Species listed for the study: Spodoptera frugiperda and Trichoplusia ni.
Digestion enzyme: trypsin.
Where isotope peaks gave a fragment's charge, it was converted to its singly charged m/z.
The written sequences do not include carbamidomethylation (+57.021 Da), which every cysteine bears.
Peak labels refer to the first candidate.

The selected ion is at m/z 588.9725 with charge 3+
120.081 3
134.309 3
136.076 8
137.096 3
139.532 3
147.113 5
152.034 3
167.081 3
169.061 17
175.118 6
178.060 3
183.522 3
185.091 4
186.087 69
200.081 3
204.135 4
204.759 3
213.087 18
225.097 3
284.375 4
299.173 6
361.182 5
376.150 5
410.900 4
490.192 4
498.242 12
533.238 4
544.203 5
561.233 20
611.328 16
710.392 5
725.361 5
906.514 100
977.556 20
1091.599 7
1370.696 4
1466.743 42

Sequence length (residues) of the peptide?
A total of 16 residues.

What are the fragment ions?
175.118 = y(1) | 361.182 = y(3) | 498.242 = y(4) | 611.328 = y(5) | 710.392 = y(6) | 906.514 = y(8) | 977.556 = y(9) | 1091.599 = y(10) | 1466.743 = y(13) | 186.087 = b(2) | 299.173 = b(3) | 725.361 = y(13)-NH3++ | 169.061 = b(2)-NH3 | 185.091 = int. PD-CO | 213.087 = int. PD | 376.150 = int. PDY | 490.192 = int. PDYN | 561.233 = int. PDYNA | 136.076 = Y immonium

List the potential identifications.
GQLPDYNAPVVLHADR (confidence 99%)

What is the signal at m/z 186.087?
The identity of the m/z 186.087 peak is b(2): the first 2 residues (GQ), charge 1+.